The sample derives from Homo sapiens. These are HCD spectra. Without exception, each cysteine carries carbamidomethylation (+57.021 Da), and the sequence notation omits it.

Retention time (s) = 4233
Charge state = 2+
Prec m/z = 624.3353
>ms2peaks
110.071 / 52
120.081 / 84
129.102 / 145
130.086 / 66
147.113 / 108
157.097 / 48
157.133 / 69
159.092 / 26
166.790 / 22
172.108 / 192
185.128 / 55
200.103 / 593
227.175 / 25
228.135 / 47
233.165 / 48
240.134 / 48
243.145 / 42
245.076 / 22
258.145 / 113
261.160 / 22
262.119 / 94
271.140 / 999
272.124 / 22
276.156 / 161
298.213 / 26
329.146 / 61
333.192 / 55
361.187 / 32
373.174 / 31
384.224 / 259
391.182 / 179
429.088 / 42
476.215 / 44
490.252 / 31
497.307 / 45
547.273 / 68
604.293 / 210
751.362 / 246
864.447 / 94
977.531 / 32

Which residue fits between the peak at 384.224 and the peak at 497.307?
Observed 113.083, residue mass 113.084, matched to leucine or isoleucine (L/I).

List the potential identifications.
[+43.0058]-GVALLFGGVDEK (99%)

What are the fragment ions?
F immonium at 120.081, y1-H2O at 129.102, y1-NH3 at 130.086, y1 at 147.113, internal GV at 157.097, internal AL-CO at 157.133, a2 at 172.108, internal AL at 185.128, b2 at 200.103, internal LL at 227.175, internal LF-CO at 233.165, a3 at 243.145, internal DE at 245.076, y2-H2O at 258.145, internal LF at 261.160, internal FGG at 262.119, b3 at 271.140, internal GVD at 272.124, y2 at 276.156, internal ALL at 298.213, internal GGVD at 329.146, internal FGGV at 361.187, y3-H2O at 373.174, b4 at 384.224, y3 at 391.182, y4 at 490.252, b5 at 497.307, y5 at 547.273, y6 at 604.293, y7 at 751.362, y8 at 864.447, y9 at 977.531

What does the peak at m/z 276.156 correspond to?
The peak at m/z 276.156 comes from y2, that is, the last 2 residues (EK), charge 1+.